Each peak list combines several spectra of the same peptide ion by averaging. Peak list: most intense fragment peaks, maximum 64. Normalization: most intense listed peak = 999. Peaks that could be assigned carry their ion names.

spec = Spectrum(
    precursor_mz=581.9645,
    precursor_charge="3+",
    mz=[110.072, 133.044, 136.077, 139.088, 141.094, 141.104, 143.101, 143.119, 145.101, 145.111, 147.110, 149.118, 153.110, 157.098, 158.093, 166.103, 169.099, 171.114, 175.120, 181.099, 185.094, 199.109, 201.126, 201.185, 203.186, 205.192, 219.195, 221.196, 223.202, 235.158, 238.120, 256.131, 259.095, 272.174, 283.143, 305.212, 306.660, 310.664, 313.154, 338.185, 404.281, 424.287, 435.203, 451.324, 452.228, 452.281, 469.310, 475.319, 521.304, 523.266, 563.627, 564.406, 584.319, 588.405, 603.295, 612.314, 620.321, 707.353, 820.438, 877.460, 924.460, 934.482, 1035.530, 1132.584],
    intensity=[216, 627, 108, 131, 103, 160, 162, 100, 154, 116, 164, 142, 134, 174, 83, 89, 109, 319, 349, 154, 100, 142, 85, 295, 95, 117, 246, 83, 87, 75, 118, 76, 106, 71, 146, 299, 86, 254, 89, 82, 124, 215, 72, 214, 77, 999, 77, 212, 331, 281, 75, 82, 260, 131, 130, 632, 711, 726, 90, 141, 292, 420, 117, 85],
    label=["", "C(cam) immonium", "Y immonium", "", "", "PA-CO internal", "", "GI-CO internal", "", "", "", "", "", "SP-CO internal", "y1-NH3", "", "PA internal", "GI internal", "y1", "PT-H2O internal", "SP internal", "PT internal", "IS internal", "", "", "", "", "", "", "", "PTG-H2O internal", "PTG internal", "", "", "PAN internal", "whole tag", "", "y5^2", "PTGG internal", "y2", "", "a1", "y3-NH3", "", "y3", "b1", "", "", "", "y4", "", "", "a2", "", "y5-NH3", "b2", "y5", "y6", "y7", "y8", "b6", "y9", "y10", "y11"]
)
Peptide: [iTRAQ8plex]-FC[Carbamidomethyl]PTGGISPANYR, 0.99
Formula: C70[13C]7H118N21[15N]O22S
Calculated monoisotopic mass: 1742.8717 Da
Intensity explained: 69%
Source protein: KHG/KDPG aldolase (eda, P0A955)
Protein positions: 158-170
Order not shown by the fragments: none

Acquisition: The sample under study is from Escherichia coli. Spectra were acquired by HCD fragmentation.